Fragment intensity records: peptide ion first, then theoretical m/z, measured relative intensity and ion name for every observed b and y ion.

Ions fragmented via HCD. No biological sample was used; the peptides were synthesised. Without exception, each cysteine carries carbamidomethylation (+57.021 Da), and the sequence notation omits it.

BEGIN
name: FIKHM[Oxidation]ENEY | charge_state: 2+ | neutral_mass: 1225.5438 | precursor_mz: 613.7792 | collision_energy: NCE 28
Mass             Rel. Int. (%)    Annotation
==================================================
182.081          26               y1
261.160          13               b2
311.124          6                y2
401.699          2                b6++
425.167          6                y3
458.721          15               b7++
483.703          11               y7++
523.242          100              b8++
526.314          4                b4
540.245          11               y8++
673.349          6                b5
701.245          4                y5
802.392          11               b6
838.304          11               y6
916.435          15               b7
966.399          32               y7
1045.477         13               b8
1079.483         4                y8
END

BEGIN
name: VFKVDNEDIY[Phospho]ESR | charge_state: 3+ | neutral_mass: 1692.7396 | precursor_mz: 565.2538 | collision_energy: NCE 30
Mass             Rel. Int. (%)    Annotation
==================================================
175.119          7                y1
247.144          8                b2
262.151          19               y2
374.157          19               y5++
375.239          6                b3
391.194          19               y3
416.714          1                b7++
431.671          4                y6++
474.227          7                b8++
474.307          5                b4
589.334          6                b5
634.223          100              y4
703.377          7                b6
724.309          32               y11++
747.307          34               y5
797.843          30               y12++
832.420          4                b7
862.334          33               y6
947.447          26               b8
991.377          3                y7
1060.531         1                b9
1105.420         4                y8
1220.447         8                y9
1319.515         7                y10
END

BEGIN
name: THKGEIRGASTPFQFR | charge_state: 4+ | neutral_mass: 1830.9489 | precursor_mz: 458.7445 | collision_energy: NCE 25
Mass             Rel. Int. (%)    Annotation
==================================================
175.119          3                y1
225.627          2                y3++
239.114          10               b2
322.187          19               y2
346.521          2                b10+++
347.687          54               y5++
367.209          2                b3
380.204          4                b11+++
398.211          2                y6++
412.555          2                b12+++
450.246          58               y3
475.762          2                b9++
519.278          16               b10++
531.955          1                y14+++
553.273          1                b5
569.802          100              b11++
597.314          22               y4
691.862          5                b13++
694.367          10               y5
END

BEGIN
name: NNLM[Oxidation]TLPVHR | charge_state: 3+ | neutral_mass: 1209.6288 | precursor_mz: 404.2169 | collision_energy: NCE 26
Mass             Rel. Int. (%)    Annotation
==================================================
175.119          9                y1
229.093          9                b2
254.653          26               y4++
311.195          2                y5++
312.178          12               y2
342.177          6                b3
361.719          3                y6++
411.246          9                y3
435.237          6                y7++
489.213          5                b4
491.779          4                y8++
508.299          100              y4
590.260          7                b5
621.383          6                y5
722.431          12               y6
869.466          2                y7
END

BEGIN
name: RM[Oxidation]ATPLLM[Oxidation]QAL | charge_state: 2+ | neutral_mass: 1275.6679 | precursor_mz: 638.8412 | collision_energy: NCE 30
Mass             Rel. Int. (%)    Annotation
==================================================
132.102          14               y1
203.139          11               y2
287.144          3                b5++
304.144          1                b2
331.198          14               y3
343.686          6                b6++
375.181          4                b3
400.228          49               b7++
473.746          81               b8++
476.229          47               b4
478.233          13               y4
537.775          20               b9++
573.294          50               b10++
591.317          3                y5
686.365          67               b6
799.449          100              b7
801.454          10               y7
946.485          34               b8
1074.543         5                b9
1145.581         1                b10
END

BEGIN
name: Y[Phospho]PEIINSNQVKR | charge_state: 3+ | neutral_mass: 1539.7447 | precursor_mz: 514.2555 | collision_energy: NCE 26
Mass             Rel. Int. (%)    Annotation
==================================================
175.119          6                y1
303.214          3                y2
341.090          51               b2
366.212          7                y6++
402.282          6                y3
423.233          36               y7++
470.132          9                b3
479.775          100              y8++
530.341          4                y4
536.317          54               y9++
583.216          13               b4
600.838          73               y10++
644.384          3                y5
649.365          39               y11++
696.300          4                b5
731.416          7                y6
810.343          1                b6
845.459          10               y7
958.543          4                y8
END

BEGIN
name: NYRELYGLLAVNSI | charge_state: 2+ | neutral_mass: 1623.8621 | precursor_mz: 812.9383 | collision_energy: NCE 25
Mass             Rel. Int. (%)    Annotation
==================================================
132.102          4                y1
219.134          28               y2
278.114          5                b2
333.177          46               y3
432.245          16               y4
434.215          5                b3
503.282          20               y5
505.259          31               b8++
561.801          77               b9++
597.319          100              b10++
616.366          11               y6
646.854          18               b11++
676.341          24               b5
747.391          62               b13++
839.405          31               b6
896.426          10               b7
949.535          7                y9
1009.510         65               b8
1122.594         78               b9
1193.631         96               b10
1292.700         94               b11
1406.743         14               b12
END

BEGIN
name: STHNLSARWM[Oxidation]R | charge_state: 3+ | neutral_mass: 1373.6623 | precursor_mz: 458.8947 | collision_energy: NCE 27
Mass             Rel. Int. (%)    Annotation
==================================================
175.119          7                y1
189.087          15               b2
326.146          8                b3
411.706          8                y6++
434.225          3                b8++
440.189          5                b4
468.248          17               y7++
508.234          3                y3
525.269          100              y8++
553.273          7                b5
593.799          95               y9++
644.322          5                y10++
END

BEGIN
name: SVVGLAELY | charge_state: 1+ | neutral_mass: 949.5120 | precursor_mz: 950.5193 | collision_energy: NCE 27
Mass             Rel. Int. (%)    Annotation
==================================================
182.081          7                y1
187.108          14               b2
286.176          13               b3
295.165          18               y2
343.198          67               b4
424.208          5                y3
456.282          70               b5
495.245          7                y4
527.319          47               b6
608.329          3                y5
656.361          100              b7
665.350          7                y6
764.419          16               y7
769.445          26               b8
END

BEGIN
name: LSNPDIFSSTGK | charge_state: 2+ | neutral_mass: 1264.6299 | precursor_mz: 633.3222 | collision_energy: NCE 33
Mass             Rel. Int. (%)    Annotation
==================================================
147.113          9                y1
201.123          21               b2
204.134          10               y2
305.182          9                y3
315.166          7                b3
392.214          14               y4
412.219          1                b4
476.243          49               y9++
479.246          30               y5
527.246          3                b5
533.264          7                y10++
626.314          47               y6
739.398          26               y7
854.425          21               y8
951.478          100              y9
1065.521         15               y10
1152.553         14               y11
END

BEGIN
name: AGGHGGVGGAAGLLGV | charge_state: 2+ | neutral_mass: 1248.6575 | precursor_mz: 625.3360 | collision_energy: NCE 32
Mass             Rel. Int. (%)    Annotation
==================================================
118.086          6                y1
175.108          20               y2
288.192          21               y3
323.146          3                b4
361.172          8                b10++
380.168          3                b5
396.691          17               b11++
425.202          42               b12++
437.189          3                b6
481.744          12               b13++
536.258          11               b7
538.286          1                b14++
593.279          5                b8
650.300          6                b9
721.338          18               b10
792.375          12               b11
849.396          100              b12
962.480          74               b13
1075.564         5                b14
1132.586         2                b15
END

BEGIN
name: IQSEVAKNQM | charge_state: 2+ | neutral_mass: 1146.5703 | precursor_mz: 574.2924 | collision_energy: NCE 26
Mass             Rel. Int. (%)    Annotation
==================================================
150.058          5                y1
242.150          59               b2
329.182          8                b3
392.160          3                y3
458.225          8                b4
499.767          8                b9++
517.750          13               y9++
520.255          10               y4
591.292          23               y5
628.330          3                b6
690.360          15               y6
819.403          10               y7
906.435          100              y8
998.527          5                b9
END

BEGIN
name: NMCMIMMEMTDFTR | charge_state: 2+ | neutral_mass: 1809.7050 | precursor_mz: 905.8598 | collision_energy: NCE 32
Mass             Rel. Int. (%)    Annotation
==================================================
175.119          35               y1
246.091          6                b2
276.167          4                y2
406.121          52               b3
423.235          19               y3
537.162          18               b4
639.310          6                y5
650.246          5                b5
770.350          24               y6
899.393          30               y7
1030.433         52               y8
1161.474         100              y9
1274.558         38               y10
1405.598         13               y11
1565.629         7                y12
END

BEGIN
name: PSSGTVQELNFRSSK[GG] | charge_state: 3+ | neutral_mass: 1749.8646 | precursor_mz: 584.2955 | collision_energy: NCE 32
Mass             Rel. Int. (%)    Annotation
==================================================
185.092          18               b2
261.156          13               y1
272.124          3                b3
348.188          4                y2
369.698          3                y5++
426.720          2                y6++
430.193          38               b5
435.220          3                y3
483.262          7                y7++
529.262          36               b6
591.321          13               y4
657.320          27               b7
658.833          3                b12++
661.347          2                y10++
702.349          2                b13++
738.389          41               y5
740.381          2                y12++
745.865          5                b14++
786.363          38               b8
852.432          100              y6
899.447          5                b9
965.516          39               y7
1013.490         2                b10
1094.559         33               y8
1222.617         14               y9
1321.686         2                y10
END